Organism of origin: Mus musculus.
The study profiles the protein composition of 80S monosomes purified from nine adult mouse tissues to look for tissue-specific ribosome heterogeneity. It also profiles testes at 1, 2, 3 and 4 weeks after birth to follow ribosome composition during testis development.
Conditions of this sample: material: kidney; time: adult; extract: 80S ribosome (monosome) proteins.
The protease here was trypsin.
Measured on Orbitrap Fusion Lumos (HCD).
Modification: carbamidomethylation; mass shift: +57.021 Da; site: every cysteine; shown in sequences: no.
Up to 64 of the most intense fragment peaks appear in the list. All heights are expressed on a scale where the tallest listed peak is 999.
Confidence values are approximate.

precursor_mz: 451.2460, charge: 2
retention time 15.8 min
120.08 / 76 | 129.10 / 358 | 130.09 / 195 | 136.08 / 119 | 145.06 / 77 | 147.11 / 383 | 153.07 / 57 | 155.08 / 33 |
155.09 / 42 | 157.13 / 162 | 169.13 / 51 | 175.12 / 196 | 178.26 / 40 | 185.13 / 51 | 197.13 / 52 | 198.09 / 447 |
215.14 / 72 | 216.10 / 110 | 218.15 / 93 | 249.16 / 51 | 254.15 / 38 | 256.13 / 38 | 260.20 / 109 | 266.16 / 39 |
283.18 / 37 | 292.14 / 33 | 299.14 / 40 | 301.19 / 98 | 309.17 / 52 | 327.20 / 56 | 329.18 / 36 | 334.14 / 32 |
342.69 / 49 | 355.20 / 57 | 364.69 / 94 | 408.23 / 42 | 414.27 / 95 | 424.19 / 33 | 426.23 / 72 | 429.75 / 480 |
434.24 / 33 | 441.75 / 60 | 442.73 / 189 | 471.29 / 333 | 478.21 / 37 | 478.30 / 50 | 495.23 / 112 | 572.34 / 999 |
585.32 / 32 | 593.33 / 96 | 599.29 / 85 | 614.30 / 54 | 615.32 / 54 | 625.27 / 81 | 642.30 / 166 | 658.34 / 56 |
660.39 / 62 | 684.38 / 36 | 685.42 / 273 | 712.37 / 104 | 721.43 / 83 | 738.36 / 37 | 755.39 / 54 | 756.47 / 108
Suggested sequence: [+43.0058]-HKDAFLK (0.90)
Calculated monoisotopic mass: 900.4818 Da | Neutral mass: 900.477 Da | Stretches of unproven order: none
Annotated peaks:
m/z 120.08: Imm-F
m/z 129.10: y1-H2O
m/z 130.09: y1-NH3
m/z 147.11: y1
m/z 260.20: y2
m/z 292.14: b2-NH3
m/z 309.17: b2
m/z 334.14: DAF internal
m/z 424.19: b3
m/z 442.73: precursor-NH3 2+
m/z 478.21: b4-NH3
m/z 478.30: y4
m/z 495.23: b4
m/z 593.33: y5
m/z 614.30: a5
m/z 625.27: b5-NH3
m/z 642.30: b5
m/z 721.43: y6
m/z 738.36: b6-NH3
m/z 755.39: b6